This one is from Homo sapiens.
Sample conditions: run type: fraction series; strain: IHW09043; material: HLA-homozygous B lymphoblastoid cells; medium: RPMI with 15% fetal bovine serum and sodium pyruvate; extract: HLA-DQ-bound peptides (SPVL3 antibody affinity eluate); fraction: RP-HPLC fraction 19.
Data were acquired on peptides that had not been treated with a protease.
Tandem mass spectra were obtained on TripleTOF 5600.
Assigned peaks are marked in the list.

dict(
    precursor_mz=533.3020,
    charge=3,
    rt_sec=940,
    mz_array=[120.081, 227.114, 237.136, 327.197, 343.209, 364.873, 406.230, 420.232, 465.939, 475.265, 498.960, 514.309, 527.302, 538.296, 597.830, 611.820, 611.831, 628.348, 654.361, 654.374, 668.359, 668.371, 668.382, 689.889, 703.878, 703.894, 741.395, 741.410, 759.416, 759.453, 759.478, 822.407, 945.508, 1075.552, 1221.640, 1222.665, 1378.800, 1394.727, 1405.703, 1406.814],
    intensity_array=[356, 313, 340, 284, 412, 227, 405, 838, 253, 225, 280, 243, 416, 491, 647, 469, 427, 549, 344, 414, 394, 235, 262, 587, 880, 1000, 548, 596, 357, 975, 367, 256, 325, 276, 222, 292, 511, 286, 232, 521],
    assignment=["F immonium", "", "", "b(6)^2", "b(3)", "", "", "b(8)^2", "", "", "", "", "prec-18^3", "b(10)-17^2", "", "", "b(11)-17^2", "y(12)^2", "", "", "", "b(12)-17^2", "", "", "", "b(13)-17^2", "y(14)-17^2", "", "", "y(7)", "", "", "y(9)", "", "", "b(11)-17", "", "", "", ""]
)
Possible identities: {"VSRPGRGEPRFIAVG": 0.60}